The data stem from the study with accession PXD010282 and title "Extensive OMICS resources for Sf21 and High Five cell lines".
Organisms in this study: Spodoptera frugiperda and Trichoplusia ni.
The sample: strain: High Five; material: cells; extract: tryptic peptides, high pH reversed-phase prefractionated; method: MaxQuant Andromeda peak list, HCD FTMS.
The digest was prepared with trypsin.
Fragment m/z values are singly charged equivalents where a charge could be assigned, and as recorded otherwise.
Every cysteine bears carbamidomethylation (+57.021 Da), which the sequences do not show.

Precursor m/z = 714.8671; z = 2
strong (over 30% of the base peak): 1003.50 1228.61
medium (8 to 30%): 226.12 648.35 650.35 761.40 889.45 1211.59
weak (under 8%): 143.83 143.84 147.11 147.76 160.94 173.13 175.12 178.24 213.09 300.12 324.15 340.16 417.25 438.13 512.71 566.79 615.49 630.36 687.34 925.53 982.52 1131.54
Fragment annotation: a2 (173.13), y1 (175.12), internal-PQ (226.12), internal-PQN (340.16), y3 (417.25), y5 (630.36), y6 (761.40), y7 (889.45), y8 (1003.50), y9 (1131.54), y10-NH3 (1211.59), y10 (1228.61)
Best candidate: VTPQNQMNVIER (confidence 99%)
Modified residues: none
Molecular formula: C59H101N19O20S
Precursor error: +0.4 ppm
Bonds covered: 8 of 11
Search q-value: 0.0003
Order not shown by the fragments: V1-T2, N8-V9, I10-E11